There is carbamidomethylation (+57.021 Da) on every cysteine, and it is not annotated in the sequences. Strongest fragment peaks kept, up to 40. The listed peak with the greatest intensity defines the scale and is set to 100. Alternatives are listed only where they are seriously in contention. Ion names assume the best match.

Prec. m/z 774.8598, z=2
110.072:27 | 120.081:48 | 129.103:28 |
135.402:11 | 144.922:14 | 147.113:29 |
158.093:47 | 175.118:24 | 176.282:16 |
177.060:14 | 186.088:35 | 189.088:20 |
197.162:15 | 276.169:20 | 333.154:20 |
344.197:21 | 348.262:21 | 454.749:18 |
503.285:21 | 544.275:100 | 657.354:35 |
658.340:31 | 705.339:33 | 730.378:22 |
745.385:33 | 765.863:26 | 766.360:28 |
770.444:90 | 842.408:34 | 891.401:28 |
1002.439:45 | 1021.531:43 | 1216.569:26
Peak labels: 147.113 = y1 | 503.285 = y4 | 705.339 = y6 | 842.408 = y7 | 1002.439 = y8 | 1216.569 = y10 | 186.088 = b2 | 333.154 = b3 | 129.103 = y1-H2O | 158.093 = a2 | 765.863 = p-H2O++ | 766.360 = p-NH3++ | 110.072 = H immonium | 120.081 = F immonium
Candidate: NAFTLCHSDENIK [high]
Calculated monoisotopic mass: 1547.7038 Da; Precursor mass error: +0.8 ppm; Backbone bonds with an ion: 7 of 12; Precursor neutral mass: 1547.705 Da

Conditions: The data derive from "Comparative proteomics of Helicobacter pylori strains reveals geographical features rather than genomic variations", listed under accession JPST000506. Experimental condition: organism: Helicobacter pylori. Protease: trypsin.